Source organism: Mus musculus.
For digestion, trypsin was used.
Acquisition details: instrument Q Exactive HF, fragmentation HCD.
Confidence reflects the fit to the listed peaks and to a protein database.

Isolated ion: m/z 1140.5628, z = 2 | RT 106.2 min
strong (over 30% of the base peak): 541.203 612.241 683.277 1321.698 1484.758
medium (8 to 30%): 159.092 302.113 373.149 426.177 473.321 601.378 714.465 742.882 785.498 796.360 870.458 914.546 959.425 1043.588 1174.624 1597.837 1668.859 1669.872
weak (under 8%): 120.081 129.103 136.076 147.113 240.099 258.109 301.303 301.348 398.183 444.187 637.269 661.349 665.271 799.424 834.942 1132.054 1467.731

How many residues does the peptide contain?
It has 19 residues.

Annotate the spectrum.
[(147.11, "y(1)"), (473.32, "y(4)"), (601.38, "y(5)"), (714.47, "y(6)"), (785.50, "y(7)"), (914.55, "y(8)"), (1043.59, "y(9)"), (1174.62, "y(10)"), (1321.70, "y(11)"), (661.35, "y(11)++"), (1484.76, "y(12)"), (742.88, "y(12)++"), (1597.84, "y(13)"), (799.42, "y(13)++"), (834.94, "y(14)++"), (870.46, "y(15)++"), (240.10, "b(2)"), (426.18, "b(3)"), (541.20, "b(4)"), (612.24, "b(5)"), (683.28, "b(6)"), (796.36, "b(7)"), (959.43, "b(8)"), (129.10, "y(1)-H2O"), (1467.73, "y(12)-NH3"), (665.27, "b(6)-H2O"), (398.18, "a(3)"), (1132.05, "p-NH3++"), (258.11, "internal DAA"), (302.11, "internal WD"), (373.15, "internal WDA"), (444.19, "internal WDAA"), (120.08, "imm(F)"), (136.08, "imm(Y)"), (159.09, "imm(W)")]

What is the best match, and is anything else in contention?
(-17.03)-QQWDAAIYFMEEALQGRLK (prob. 99%)

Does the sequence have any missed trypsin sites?
1 left uncut: after R17.

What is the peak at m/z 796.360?
m/z 796.360: b(7), the first 7 residues (QQWDAAI), charge 1+.